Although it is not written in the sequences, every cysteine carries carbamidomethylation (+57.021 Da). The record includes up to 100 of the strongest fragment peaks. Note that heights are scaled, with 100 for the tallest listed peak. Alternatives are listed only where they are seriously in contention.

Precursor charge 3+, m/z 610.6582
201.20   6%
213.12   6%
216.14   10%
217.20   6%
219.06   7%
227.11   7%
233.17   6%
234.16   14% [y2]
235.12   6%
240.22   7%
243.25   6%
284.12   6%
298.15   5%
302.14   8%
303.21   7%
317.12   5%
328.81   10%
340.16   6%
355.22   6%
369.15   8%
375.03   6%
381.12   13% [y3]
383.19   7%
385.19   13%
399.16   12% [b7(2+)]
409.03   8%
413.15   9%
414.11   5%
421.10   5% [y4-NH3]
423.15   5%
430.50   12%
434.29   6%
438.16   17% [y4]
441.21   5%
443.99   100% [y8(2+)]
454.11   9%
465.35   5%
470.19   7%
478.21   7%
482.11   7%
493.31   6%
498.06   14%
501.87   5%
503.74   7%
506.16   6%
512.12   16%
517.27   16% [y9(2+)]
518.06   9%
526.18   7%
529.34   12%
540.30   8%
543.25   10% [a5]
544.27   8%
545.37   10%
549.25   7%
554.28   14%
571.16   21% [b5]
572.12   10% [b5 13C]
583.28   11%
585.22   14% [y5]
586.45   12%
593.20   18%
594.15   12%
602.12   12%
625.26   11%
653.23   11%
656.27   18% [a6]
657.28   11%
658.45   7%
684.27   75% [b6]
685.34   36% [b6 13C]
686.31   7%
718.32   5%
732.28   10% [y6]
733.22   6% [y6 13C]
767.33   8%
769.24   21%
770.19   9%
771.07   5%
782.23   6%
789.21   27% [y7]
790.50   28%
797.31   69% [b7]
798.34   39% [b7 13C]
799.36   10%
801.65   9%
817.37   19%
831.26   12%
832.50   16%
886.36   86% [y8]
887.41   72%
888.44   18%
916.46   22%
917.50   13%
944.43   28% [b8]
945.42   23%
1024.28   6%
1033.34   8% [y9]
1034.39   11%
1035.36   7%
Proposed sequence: ERDGLIIFPGFFGFSK
Chance of being right: 0.99
Modifications: none
Chemical formula: C89H128N20O22
Precursor error: +0.9 ppm
Explained intensity: 44%
Bond coverage: 10 of 15
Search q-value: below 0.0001
Protein: Aspartokinase 3 (yclM, P94417)
Protein positions: 172-187
Protein's organism: Bacillus subtilis
Observed mass: 1828.953 Da
Order not fixed by the main ion series: E1-L5, S15-K16

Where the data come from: The analysed material came from Bacillus subtilis subsp. subtilis NCIB 3610 = ATCC 6051 = DSM 10. Recorded for this sample: strain: NCIB 3610; material: pellicle biofilm cells; time: 32 h. The proteins underwent trypsin digestion. The technique used to fragment the peptides was HCD. The fragment scans are low resolution (about ±0.5 m/z).